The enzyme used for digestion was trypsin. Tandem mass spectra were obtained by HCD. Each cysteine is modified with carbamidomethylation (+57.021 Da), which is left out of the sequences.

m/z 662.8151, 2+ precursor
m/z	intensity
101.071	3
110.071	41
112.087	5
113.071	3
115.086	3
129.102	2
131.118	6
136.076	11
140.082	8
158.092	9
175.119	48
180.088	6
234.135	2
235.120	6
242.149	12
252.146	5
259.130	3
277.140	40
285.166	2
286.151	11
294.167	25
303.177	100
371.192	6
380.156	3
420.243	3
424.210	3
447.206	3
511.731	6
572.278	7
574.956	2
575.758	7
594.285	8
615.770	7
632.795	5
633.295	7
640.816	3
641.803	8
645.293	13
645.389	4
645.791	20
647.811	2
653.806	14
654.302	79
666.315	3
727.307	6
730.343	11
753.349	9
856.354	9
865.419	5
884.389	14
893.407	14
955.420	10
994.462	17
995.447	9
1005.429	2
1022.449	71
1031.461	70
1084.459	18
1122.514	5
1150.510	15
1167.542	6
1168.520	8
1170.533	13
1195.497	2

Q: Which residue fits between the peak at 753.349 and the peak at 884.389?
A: Delta = 131.040; match: methionine (M) (residue mass 131.040).

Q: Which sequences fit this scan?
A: HRFMSAYEQR
P(correct): 0.99

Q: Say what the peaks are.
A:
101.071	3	Imm-Q
110.071	41	Imm-H
112.087	5	Imm-R-NH3
113.071	3	?
115.086	3	?
129.102	2	?
131.118	6	?
136.076	11	Imm-Y
140.082	8	?
158.092	9	y1-NH3
175.119	48	y1
180.088	6	?
234.135	2	?
235.120	6	?
242.149	12	?
252.146	5	?
259.130	3	?
277.140	40	b2-NH3
285.166	2	y2-H2O
286.151	11	y2-NH3
294.167	25	b2
303.177	100	y2
371.192	6	?
380.156	3	?
420.243	3	?
424.210	3	b3-NH3
447.206	3	b7++
511.731	6	b8++
572.278	7	b4
574.956	2	?
575.758	7	b9++
594.285	8	y9++
615.770	7	?
632.795	5	?
633.295	7	?
640.816	3	?
641.803	8	?
645.293	13	?
645.389	4	?
645.791	20	?
647.811	2	?
653.806	14	precursor-H2O++
654.302	79	precursor-NH3++
666.315	3	y5
727.307	6	?
730.343	11	b6
753.349	9	y6
856.354	9	?
865.419	5	?
884.389	14	y7
893.407	14	b7
955.420	10	?
994.462	17	?
995.447	9	?
1005.429	2	b8-NH3
1022.449	71	b8
1031.461	70	y8
1084.459	18	?
1122.514	5	a9
1150.510	15	b9
1167.542	6	?
1168.520	8	?
1170.533	13	y9-NH3
1195.497	2	?